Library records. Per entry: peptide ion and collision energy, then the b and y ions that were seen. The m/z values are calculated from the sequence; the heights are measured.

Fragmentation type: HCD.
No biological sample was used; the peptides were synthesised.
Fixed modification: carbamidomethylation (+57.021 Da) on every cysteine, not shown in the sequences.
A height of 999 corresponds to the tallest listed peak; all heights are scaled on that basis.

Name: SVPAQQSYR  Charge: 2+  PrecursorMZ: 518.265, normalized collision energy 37
849.421|969 y7
752.369|999 y6
681.331|799 y5
553.273|290 y4
425.214|719 y3
338.182|80 y2
187.108|130 b2
175.119|260 y1

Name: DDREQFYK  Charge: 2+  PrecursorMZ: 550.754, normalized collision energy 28
954.395|380 b7
791.332|569 b6
714.346|30 y5
644.263|290 b5
585.303|40 y4
516.205|80 b4
493.241|999 y7^2
477.701|10 b7^2
457.245|80 y3
435.727|310 y6^2
396.170|50 b6^2
387.162|40 b3
322.635|70 b5^2
310.176|300 y2
231.061|20 b2
147.113|420 y1

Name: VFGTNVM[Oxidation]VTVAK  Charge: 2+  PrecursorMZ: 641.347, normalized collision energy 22
1182.619|50 y11
1135.582|20 b11
1064.544|30 b10
1035.550|999 y10
978.529|120 y9
965.476|30 b9
877.481|240 y8
864.428|40 b8
765.360|30 b7
763.438|150 y7
664.370|320 y6
618.325|80 b6
591.813|749 y11^2
519.256|70 b5
518.279|270 y10^2
517.334|90 y5
489.768|50 y9^2
439.244|40 y8^2
418.266|170 y4
405.213|120 b4
317.218|100 y3
304.166|170 b3
247.144|869 b2
218.150|220 y2
147.113|90 y1

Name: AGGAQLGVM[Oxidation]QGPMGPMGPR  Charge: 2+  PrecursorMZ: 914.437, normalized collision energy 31
1443.691|303 y14
1330.606|864 y13
1273.585|191 y12
1271.587|67 b14
1214.566|56 b13
1174.517|662 y11
1083.525|56 b12
1027.481|606 y10
929.451|45 b10
899.423|999 y9
842.401|584 y8
801.392|67 b9
722.349|45 y14^2
654.357|146 b8
614.308|517 y6
587.762|56 y11^2
557.286|314 y5
555.289|146 b7
498.267|191 b6
460.234|34 y4
385.183|359 b5
329.193|326 y3
272.172|123 y2
257.124|471 b4
186.087|247 b3
175.119|157 y1
129.066|90 b2

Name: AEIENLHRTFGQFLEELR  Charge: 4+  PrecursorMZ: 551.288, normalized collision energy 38
1268.638|40 b11
1239.637|30 y10
991.521|30 y8
944.987|120 y15^2
880.466|200 y14^2
823.444|130 y13^2
806.441|180 y6
766.902|260 y12^2
698.852|410 b12^2
698.373|140 y11^2
659.372|430 y5
634.823|110 b11^2
606.312|30 b10^2
546.288|999 y4
532.778|30 b9^2
443.214|20 b4
417.246|380 y3
314.171|80 b3
288.203|699 y2
201.087|440 b2
175.119|500 y1

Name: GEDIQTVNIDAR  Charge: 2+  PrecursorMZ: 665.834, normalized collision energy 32
1144.596|80 y10
1029.569|80 y9
916.485|949 y8
788.426|999 y7
687.378|400 y6
588.310|460 y5
474.267|90 y4
415.182|80 b4
361.183|130 y3
302.098|929 b3
246.156|599 y2
187.071|330 b2
175.119|100 y1

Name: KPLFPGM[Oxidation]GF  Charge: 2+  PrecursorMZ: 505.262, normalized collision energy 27
881.423|20 y8
844.439|350 b8
787.417|380 b7
671.286|150 y6
640.382|280 b6
583.360|40 b5
524.217|999 y5
486.307|909 b4
427.165|40 y4
422.723|120 b8^2
394.212|130 b7^2
370.143|90 y3
339.239|200 b3
320.694|30 b6^2
226.155|120 b2
223.108|579 y2
166.086|709 y1

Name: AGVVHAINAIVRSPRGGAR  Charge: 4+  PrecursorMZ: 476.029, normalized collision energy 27
719.423|10 y14^2
610.690|60 y18^3
591.683|50 y17^3
558.661|400 y16^3
535.299|30 b6
534.823|20 y10^2
525.638|999 y15^3
479.951|539 y14^3
464.262|50 b5
456.272|120 y13^3
418.578|20 y12^3
327.203|30 b4
228.134|170 b3
129.066|10 b2

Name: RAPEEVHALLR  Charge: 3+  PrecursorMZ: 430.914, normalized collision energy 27
837.494|10 y7
708.452|30 y6
682.352|440 b6
609.383|320 y5
583.283|659 b5
567.817|30 y10^2
558.812|20 b10^2
532.298|80 y9^2
502.270|70 b9^2
472.324|899 y4
454.241|200 b4
445.728|200 b8^2
419.251|40 y7^2
410.209|410 b7^2
401.287|260 y3
354.729|340 y6^2
305.195|999 y5^2
292.145|30 b5^2
288.203|60 y2
228.146|40 b2
227.624|10 b4^2
175.119|130 y1

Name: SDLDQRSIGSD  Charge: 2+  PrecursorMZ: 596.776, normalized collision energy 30
1105.512|50 y10
1059.506|60 b10
990.485|410 y9
972.474|390 b9
915.453|669 b8
877.401|999 y8
802.369|310 b7
762.374|579 y7
715.337|170 b6
634.315|280 y6
530.257|70 b10^2
495.746|130 y9^2
486.741|150 b9^2
431.177|130 b4
401.688|50 b7^2
391.182|80 y4
358.172|40 b6^2
316.150|170 b3
278.098|350 y3
221.077|539 y2
203.066|579 b2
134.045|310 y1

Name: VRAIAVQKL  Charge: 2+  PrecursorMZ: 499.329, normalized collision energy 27
866.557|48 b8
738.462|999 b7
610.404|619 b6
511.335|190 b5
440.298|48 b4
433.782|24 b8^2
388.255|48 y3
305.705|24 b6^2
260.197|309 y2

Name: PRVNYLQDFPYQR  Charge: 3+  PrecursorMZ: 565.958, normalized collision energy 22
1133.574|80 b9
986.505|210 b8
953.448|270 y7
871.478|70 b7
825.389|420 y6
743.420|270 b6
710.362|210 y5
630.336|410 b5
615.817|20 b10^2
567.291|180 b9^2
563.294|999 y4
533.769|20 y8^2
493.756|619 b8^2
477.227|90 y7^2
467.272|40 b4
466.241|60 y3
436.243|210 b7^2
413.198|20 y6^2
372.214|150 b6^2
355.685|110 y5^2
315.672|110 b5^2
303.178|20 y2
282.150|280 y4^2
254.161|10 b2
175.119|20 y1

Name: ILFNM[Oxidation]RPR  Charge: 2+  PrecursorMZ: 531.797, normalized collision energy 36
836.420|206 y6
475.255|365 y7^2
428.273|127 y3
418.713|222 y6^2
374.244|143 b3
272.172|809 y2
227.175|999 b2
175.119|745 y1